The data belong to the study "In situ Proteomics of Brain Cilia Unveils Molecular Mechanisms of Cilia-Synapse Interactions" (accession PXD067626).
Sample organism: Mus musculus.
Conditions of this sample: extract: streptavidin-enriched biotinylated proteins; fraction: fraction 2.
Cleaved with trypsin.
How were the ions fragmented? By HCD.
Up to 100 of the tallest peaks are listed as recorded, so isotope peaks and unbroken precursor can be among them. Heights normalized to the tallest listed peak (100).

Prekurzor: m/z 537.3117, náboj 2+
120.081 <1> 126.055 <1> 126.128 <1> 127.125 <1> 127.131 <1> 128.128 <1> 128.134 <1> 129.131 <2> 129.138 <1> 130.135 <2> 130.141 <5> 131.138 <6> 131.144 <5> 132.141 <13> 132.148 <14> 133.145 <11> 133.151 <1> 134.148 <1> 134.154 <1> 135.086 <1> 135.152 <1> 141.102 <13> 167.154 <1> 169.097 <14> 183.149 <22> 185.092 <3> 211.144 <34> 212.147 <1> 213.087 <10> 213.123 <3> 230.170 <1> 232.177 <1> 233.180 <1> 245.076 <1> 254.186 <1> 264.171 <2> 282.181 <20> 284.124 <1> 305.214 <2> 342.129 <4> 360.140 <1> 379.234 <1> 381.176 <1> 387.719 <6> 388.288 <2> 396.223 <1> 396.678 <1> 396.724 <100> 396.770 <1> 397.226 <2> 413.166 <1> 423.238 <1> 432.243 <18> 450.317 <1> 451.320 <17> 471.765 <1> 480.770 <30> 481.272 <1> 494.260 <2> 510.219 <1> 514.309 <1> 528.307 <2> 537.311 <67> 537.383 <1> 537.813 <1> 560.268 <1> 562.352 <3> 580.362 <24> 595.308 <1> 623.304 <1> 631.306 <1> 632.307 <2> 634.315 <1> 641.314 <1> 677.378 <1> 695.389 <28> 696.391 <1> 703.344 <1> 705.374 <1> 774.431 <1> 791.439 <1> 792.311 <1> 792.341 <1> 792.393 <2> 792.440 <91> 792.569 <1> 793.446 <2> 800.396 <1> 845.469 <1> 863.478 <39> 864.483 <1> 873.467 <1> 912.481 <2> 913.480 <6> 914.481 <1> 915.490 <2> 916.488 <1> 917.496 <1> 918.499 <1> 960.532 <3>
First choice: LPAPDEK[TMTpro]
Assignment confidence: 99%
Modified residues: a TMTpro tag on K7
Chemical formula: C42[13C]7H81N9[15N]2O15
Matched intensity: 94%
Stretches of unproven order: none
Matched peaks: 396.724 is y4++, 792.440 is y4+, 537.311 is p++, 863.478 is y5+, 211.144 is b2+, 480.770 is y6++, 695.389 is y3+, 580.362 is y2+, 183.149 is a2+, 282.181 is b3+, 432.243 is y5++, 451.320 is y1+, 169.097 is int(PA), 132.148 is reporter ion, 132.141 is reporter ion, 141.102 is int(PA-CO), 133.145 is reporter ion, 213.087 is int(PD), 387.719 is y4-H2O++, 131.138 is reporter ion, 130.141 is reporter ion, 131.144 is reporter ion, 342.129 is int(PDE), 185.092 is int(PD-CO), 960.532 is y6+, 562.352 is y2-H2O+, 397.226 is y4++ 13C, 264.171 is b3-H2O+, 793.446 is y4+ 13C, 129.131 is reporter ion, 494.260 is b5+, 130.135 is reporter ion, 528.307 is p-H2O++, 305.214 is whole tag, 774.431 is y4-H2O+, 284.124 is int(APD), 381.176 is int(PAPD), 677.378 is y3-H2O+, 128.134 is reporter ion, 127.131 is reporter ion, 537.813 is p++ 13C, 623.304 is b6+, 135.152 is reporter ion, 845.469 is y5-H2O+, 128.128 is reporter ion, 510.219 is int(PAPDE), 864.483 is y5+ 13C, 379.234 is b4+, 413.166 is int(APDE), 254.186 is a3+, 129.138 is reporter ion, 134.154 is reporter ion, 471.765 is y6-H2O++, 696.391 is y3+ 13C, 423.238 is y5-H2O++, 133.151 is reporter ion, 245.076 is int(DE), 127.125 is reporter ion, 134.148 is reporter ion, 126.128 is reporter ion, 212.147 is b2+ 13C, 481.272 is y6++ 13C, 595.308 is a6+